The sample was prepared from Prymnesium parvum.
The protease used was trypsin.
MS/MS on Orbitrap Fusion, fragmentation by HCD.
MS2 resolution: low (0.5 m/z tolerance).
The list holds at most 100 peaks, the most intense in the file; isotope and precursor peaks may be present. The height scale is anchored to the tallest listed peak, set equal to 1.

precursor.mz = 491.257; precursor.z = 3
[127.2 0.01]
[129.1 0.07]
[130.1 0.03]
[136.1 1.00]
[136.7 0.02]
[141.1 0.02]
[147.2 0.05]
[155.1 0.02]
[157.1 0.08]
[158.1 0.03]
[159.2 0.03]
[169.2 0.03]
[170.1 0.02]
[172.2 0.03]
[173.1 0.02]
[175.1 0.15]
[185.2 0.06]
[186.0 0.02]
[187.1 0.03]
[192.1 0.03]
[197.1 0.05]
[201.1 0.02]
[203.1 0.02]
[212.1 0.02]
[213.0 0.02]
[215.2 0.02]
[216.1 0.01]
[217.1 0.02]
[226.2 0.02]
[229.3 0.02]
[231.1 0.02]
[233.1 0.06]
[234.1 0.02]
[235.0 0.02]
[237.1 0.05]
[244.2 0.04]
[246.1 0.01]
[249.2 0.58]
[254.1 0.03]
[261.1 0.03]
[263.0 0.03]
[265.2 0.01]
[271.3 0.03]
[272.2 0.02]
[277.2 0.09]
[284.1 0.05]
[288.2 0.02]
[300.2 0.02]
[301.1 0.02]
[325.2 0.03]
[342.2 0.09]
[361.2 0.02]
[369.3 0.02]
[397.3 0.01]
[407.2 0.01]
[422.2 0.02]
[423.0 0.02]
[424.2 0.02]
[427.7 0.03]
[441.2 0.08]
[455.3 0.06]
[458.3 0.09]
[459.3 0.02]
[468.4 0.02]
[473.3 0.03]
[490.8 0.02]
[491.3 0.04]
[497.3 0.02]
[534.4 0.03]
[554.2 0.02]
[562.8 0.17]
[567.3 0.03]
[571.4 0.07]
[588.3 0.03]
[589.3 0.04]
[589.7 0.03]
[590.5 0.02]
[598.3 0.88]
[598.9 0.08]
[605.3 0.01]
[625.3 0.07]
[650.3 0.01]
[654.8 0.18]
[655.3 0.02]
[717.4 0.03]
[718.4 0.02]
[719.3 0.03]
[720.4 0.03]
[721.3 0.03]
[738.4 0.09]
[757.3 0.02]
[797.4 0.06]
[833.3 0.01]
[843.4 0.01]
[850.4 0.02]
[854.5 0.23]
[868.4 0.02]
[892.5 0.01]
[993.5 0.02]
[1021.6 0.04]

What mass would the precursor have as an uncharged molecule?
1470.749 Da, i.e. (m/z − 1.00728) × 3.

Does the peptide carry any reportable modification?
The answer is no.

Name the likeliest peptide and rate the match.
YLAGGRPGELPGER (99%)

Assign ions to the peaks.
175.1 = y1, 458.3 = y4, 571.4 = y5, 854.5 = y8, 427.7 = y8++, 534.4 = y10++, 562.8 = y11++, 598.3 = y12++, 654.8 = y13++, 277.2 = b2, 157.1 = y1-H2O, 441.2 = y4-NH3, 993.5 = y9-NH3, 249.2 = a2, 136.1 = immonium Y, 459.3 = y4 13C

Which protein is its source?
Threonine dehydratase (AB1Y20_008456, A0AB34IQD1), residues 496 to 509.

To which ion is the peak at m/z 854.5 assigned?
The ion y8 gives the peak at m/z 854.5; it corresponds to the last 8 residues (PGELPGER), charge 1+.

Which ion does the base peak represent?
The identity of the m/z 136.1 peak is immonium Y: the immonium ion of tyrosine.

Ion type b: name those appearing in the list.
b2.